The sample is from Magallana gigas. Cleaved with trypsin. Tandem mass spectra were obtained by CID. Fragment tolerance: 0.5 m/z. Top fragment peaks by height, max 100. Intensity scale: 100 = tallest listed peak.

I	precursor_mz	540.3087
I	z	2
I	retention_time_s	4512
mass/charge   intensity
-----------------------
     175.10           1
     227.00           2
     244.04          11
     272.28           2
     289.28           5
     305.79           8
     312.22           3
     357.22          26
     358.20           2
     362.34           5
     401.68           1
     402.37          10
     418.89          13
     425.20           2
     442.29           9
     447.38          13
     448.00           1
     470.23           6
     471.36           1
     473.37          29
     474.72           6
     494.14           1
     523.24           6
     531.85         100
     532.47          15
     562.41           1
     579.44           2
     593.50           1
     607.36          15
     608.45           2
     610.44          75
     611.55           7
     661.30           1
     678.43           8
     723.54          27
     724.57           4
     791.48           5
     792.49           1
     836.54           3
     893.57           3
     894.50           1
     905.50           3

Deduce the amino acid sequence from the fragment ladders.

For the precursor at m/z 540.3087 in charge state 2+, the neutral mass is 1078.603 Da.

y series, read from the C-terminus, beginning at water plus a proton (19.018):
y2 289.28: +270.26 = a gap consistent with N + R
y3 402.37: +113.09 = L/I
y4 473.37: +71.00 = A
y5 610.44: +137.07 = H
y6 723.54: +113.10 = L/I
y7 836.54: +113.00 = L/I
y8 893.57: +57.03 = G
Mass difference, last y ion to MH+: 186.04 = W

b ions in order from the N-terminus, measured from a proton (1.007):
b2 244.04: +243.03 = a gap consistent with D + K/Q, or E + N, or G + W, or R + S
b3 357.22: +113.18 = L/I
b4 470.23: +113.01 = L/I
b5 607.36: +137.13 = H
b6 678.43: +71.07 = A
b7 791.48: +113.05 = L/I
b8 905.50: +114.02 = N
Between the last b ion and the whole peptide (MH+ - H2O): 156.10 = R

The peptide WGLIHAINR is the match, with a theoretical mass of 1078.604 Da. The ladders do not distinguish L from I.

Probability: 99%
Fragment assignments: b2 244.04, y2 289.28, y5++ 305.79, b3 357.22, b3 isotope 358.20, y6++ 362.34, y3 402.37, y7++ 418.89, a4 442.29, y8++ 447.38, b4 470.23, b4 isotope 471.36, y4 473.37, a5 579.44, b5 607.36, b5 isotope 608.45, y5 610.44, y5 isotope 611.55, b6 678.43, y6 723.54, y6 isotope 724.57, b7 791.48, b7 isotope 792.49, y7 836.54, y8 893.57, y8 isotope 894.50, b8 905.50